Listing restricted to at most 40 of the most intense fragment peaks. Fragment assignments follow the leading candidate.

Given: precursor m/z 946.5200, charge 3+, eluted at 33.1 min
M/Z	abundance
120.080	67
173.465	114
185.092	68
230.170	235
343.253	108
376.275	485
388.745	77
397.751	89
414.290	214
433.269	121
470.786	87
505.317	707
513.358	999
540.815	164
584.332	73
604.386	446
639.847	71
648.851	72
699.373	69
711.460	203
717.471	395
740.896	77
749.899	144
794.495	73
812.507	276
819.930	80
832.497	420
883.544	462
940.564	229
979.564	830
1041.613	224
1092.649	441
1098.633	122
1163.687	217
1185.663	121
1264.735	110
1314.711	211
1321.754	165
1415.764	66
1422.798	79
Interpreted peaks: 376.275 = y1 +K(+229.16), 505.317 = y2 +E, 604.386 = y3 +V, 717.471 = y4 +L, 832.497 = y5 +D, 979.564 = y6 +F, 1092.649 = y7 +I, 1163.687 = y8 +A, 1264.735 = y9 +T, 1321.754 = y10 +G, 1422.798 = y11 +T, 343.253 = b1 +(+229.16)-I, 414.290 = b2 +A, 513.358 = b3 +V, 711.460 = b5 +PT, 812.507 = b6 +T, 883.544 = b7 +A, 940.564 = b8 +G, 1041.613 = b9 +T, 1098.633 = b10 +G, 1185.663 = b11 +S, 1314.711 = b12 +E, 1415.764 = b13 +T, 794.495 = b6-H2O, 120.080 = immonium F, 230.170 = tag ion
Call: (+229.16)-IAVPTTAGTGSETTGTAIFDLVEK(+229.16)
Assignment confidence: 0.99
Modified residues: a TMT 6/10/11-plex tag on the N-terminus and a TMT 6/10/11-plex tag on K24 | Error: -3.3 ppm | Backbone bonds with an ion: 22 of 23 | Organism: Chaetomium thermophilum | Peptide ends: one end was not made by the enzyme

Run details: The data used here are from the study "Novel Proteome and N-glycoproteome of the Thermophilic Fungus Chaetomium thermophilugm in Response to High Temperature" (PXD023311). The sample comes from Thermochaetoides thermophila. Sample conditions: strain: CGMCC 3.17990; material: mycelium; medium: CCM medium; time: 3 days growth; temperature: 30, 50 and 55 °C mixed in one TMT set; fraction: 4. Proteins were subjected to digestion with trypsin. Instrument used: Q Exactive Plus. Fragmentation used: HCD.